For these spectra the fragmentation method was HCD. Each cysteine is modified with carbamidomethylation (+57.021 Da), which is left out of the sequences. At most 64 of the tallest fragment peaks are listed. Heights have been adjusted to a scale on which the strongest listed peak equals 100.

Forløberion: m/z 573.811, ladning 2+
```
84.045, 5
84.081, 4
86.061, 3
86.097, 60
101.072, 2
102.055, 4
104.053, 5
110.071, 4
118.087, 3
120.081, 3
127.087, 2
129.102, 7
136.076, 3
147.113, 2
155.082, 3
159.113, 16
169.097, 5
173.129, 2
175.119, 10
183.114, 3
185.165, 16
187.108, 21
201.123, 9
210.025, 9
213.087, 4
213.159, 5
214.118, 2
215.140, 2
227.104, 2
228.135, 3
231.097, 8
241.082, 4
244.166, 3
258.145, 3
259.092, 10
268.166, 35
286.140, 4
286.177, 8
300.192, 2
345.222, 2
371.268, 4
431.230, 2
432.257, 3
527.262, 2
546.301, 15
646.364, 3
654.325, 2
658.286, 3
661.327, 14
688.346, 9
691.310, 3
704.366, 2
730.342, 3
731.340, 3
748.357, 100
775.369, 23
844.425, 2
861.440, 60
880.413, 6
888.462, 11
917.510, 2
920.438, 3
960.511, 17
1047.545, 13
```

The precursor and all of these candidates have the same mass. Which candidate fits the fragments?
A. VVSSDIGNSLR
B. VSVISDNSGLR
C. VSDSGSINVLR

The answer is B. Matched b and y ions: 6 for A, 12 for B and 4 for C.

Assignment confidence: 99%
Peak assignments:
| m/z | ion |
|---|---|
| 748.357 | y7 |
| 861.440 | y8 |
| 86.097 | imm L/I |
| 268.166 | b3-H2O |
| 187.108 | b2 |
| 960.511 | y9 |
| 185.165 | int VI-CO |
| 159.113 | a2 |
| 546.301 | y5 |
| 661.327 | y6 |
| 1047.545 | y10 |
| 175.119 | y1 |
| 201.123 | int IS |
| 286.177 | b3 |
| 169.097 | b2-H2O |
| 213.159 | int VI |
| 183.114 | int IS-H2O |
| 432.257 | y4 |
| 258.145 | int SGL |
| 731.340 | y7-NH3 |
| 730.342 | y7-H2O |
| 300.192 | int SVI |
| 173.129 | int IS-CO |
| 844.425 | y8-NH3 |
| 345.222 | y3 |
| 431.230 | y8 2+ |